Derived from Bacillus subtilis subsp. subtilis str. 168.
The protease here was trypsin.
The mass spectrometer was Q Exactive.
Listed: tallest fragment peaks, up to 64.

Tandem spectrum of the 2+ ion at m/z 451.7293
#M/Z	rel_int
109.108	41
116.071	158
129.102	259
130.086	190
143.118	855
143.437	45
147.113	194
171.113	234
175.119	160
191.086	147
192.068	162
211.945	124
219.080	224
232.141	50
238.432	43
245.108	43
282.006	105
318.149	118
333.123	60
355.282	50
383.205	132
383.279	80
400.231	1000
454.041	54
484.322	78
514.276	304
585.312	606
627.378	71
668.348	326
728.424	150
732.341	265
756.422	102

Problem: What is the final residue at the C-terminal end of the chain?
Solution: R, arginine.

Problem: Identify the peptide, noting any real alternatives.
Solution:
1. GLM[Oxidation]ANPAGR (0.99)

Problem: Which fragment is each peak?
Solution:
| m/z | ion |
|---|---|
| 400.231 | y4 |
| 143.118 | a2 |
| 585.312 | y6 |
| 668.348 | y7-CH4SO |
| 514.276 | y5 |
| 732.341 | y7 |
| 171.113 | b2 |
| 219.080 | int. M[Oxidation]A |
| 175.119 | y1 |
| 191.086 | int. M[Oxidation]A-CO |
| 383.205 | y4-NH3 |
| 318.149 | b3 |
| 333.123 | int. M[Oxidation]AN |
| 232.141 | y2 |

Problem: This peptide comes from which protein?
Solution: DNA-directed RNA polymerase subunit beta' (rpoC, P37871), residues 749 to 757.